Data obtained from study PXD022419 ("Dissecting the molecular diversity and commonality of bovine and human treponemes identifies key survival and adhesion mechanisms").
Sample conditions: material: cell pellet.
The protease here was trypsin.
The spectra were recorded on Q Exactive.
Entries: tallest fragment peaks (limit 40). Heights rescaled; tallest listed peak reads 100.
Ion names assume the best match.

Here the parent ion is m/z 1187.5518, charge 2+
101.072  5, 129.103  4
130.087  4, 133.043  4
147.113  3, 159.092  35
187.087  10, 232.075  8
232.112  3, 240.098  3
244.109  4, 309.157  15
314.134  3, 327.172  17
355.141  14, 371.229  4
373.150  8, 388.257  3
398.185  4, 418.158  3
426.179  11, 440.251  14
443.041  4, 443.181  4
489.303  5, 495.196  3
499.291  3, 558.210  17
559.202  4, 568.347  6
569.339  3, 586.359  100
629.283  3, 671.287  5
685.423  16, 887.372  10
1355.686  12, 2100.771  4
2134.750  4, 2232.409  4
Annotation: 147.113 = y1, 388.257 = y3, 489.303 = y4, 586.359 = y5, 685.423 = y6, 1355.686 = y12, 373.150 = b3, 129.103 = y1-H2O, 130.087 = y1-NH3, 371.229 = y3-NH3, 568.347 = y5-H2O, 569.339 = y5-NH3, 355.141 = b3-H2O, 426.179 = b4-H2O, 232.075 = int(AC[+57.0215]), 244.109 = int(GW), 314.134 = int(DPT), 440.251 = int(PTQL), 671.287 = int(PTDEDI), 101.072 = immonium Q, 133.043 = immonium C(cam), 159.092 = immonium W
Call: EGWAC[+57.0215]VSNDPTDEDIVPTQLK
Confidence in the match: 90%
Mods: carbamidomethylation on C5
Mass error: +4.0 ppm
Matched intensity: 71%
Bonds covered: 7 of 20
Protein match: V-type ATP synthase subunit I (atpI, A0A0B7GQ65)
Observed mass: 2373.089 Da
Order not fixed by the main ion series: E1-W3, A4-D9, P10-I15, Q19-L20